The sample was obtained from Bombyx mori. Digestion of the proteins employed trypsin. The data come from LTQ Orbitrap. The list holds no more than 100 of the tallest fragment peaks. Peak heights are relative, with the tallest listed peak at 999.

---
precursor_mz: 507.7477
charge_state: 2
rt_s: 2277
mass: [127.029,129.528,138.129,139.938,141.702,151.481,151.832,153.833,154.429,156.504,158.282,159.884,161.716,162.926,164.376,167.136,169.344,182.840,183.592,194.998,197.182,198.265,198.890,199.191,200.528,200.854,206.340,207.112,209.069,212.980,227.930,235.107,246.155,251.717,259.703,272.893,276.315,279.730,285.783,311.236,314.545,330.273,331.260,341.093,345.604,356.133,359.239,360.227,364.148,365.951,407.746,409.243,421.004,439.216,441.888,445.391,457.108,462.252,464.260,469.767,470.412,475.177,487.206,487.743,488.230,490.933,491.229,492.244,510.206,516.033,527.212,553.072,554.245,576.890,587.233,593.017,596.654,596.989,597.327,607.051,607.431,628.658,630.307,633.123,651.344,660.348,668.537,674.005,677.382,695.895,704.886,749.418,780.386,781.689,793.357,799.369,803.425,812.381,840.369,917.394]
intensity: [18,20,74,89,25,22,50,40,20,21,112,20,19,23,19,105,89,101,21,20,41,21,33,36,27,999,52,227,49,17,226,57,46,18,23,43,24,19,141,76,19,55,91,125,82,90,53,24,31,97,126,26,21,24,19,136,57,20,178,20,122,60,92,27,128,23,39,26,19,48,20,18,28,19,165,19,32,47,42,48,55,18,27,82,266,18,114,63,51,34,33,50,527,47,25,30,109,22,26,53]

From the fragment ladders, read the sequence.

Precursor (2+) at m/z 507.7477: neutral mass 1013.481 Da.

y ladder from the C-terminus, baseline water + proton = 19.018:
y2 246.155: +227.137 = maybe A + R, or L/I + N, or Q + V; order not shown
y3 359.239: +113.084 = L/I
y5 651.344: +292.105 = maybe E + Y; order not shown
y6 780.386: +129.042 = E
From the last y ion to the whole peptide (MH+): 234.10 = maybe A + Y, or F + S, or H + P; order not shown

With a proton (1.007) as the starting point, the b ladder from the N-terminus reads:
b2 235.107: +234.100 = maybe A + Y, or F + S, or H + P; order not shown
b3 364.148: +129.041 = E
b4 527.212: +163.064 = Y
b ion 840.369: +313.157 = residues left unassigned
From the last b ion to the whole peptide (MH+ - H2O): 156.11 = R

Given the precursor mass, the b ion at 527.212 and the y ion at 359.239 break bonds that are 129.04 apart: E
Given the precursor mass, the b ion at 840.369 and the y ion at 246.155 break bonds that are 71.03 apart: A

Putting the steps together: <234.100>EYELAR. This is not a full sequence. Leu and Ile weigh the same, so both are written L.

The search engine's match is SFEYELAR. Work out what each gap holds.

Gap 234.100 -> SF (234.100)
Total: 1013.482 Da calculated, 1013.481 Da from the precursor.

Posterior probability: 0.98
Annotated peaks: 246.16 y2+; 359.24 y3+; 651.34 y5+; 780.39 y6+; 235.11 b2+; 364.15 b3+; 527.21 b4+; 840.37 b7+; 207.11 a2+; 812.38 a7+